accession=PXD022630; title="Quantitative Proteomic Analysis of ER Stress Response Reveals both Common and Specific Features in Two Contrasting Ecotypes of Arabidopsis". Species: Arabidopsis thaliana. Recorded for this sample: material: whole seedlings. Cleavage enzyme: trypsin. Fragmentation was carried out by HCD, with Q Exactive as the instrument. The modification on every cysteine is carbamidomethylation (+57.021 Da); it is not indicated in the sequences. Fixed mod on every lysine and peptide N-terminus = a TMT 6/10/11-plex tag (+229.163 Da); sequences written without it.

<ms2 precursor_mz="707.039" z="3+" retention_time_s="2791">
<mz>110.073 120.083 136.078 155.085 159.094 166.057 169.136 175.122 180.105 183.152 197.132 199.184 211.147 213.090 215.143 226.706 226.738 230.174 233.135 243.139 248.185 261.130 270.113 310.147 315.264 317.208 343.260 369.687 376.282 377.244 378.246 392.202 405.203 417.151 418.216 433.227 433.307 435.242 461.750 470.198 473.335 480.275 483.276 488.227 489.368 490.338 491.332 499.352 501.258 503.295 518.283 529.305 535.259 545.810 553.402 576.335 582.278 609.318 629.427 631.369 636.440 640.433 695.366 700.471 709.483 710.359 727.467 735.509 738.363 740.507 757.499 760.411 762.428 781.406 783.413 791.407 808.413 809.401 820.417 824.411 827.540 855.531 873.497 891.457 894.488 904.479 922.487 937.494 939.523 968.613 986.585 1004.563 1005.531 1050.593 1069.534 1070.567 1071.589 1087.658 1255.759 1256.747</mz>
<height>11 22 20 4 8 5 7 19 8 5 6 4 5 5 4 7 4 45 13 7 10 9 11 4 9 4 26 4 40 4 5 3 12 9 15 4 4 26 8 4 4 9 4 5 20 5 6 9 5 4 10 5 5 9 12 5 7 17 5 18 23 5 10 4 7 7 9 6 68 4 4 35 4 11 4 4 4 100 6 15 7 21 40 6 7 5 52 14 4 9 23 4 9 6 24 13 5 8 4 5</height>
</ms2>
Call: SYEEALM(+15.99)ILELM(+15.99)PYR - almost certain, 99%
PTMs: oxidation on M7 and oxidation on M12 | Molecular formula: C92[13C]4H152N19[15N]O29S2 | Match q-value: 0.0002 | Neutral mass: 2118.095 Da | Order taken from the database: P13-Y14
Ions assigned:
- y1, 175.12
- y3, 435.24
- y4, 582.28
- y5, 695.37
- y6, 824.41
- y7, 937.49
- y13(2+), 820.42
- b1, 317.21
- b2, 480.28
- b3, 609.32
- b4, 738.36
- b5, 809.40
- b6, 922.49
- b7, 1069.53
- y3-NH3, 418.22
- y4-CH4SO, 518.28
- y5-CH4SO, 631.37
- y6-CH4SO, 760.41
- y7-CH4SO, 873.50
- y8-CH4SO, 986.59
- b6-H2O, 904.48
- b7-CH4SO, 1005.53
- a4, 710.36
- a5, 781.41
- a6, 894.49
- Y immonium, 136.08
- cleaved tag, 230.17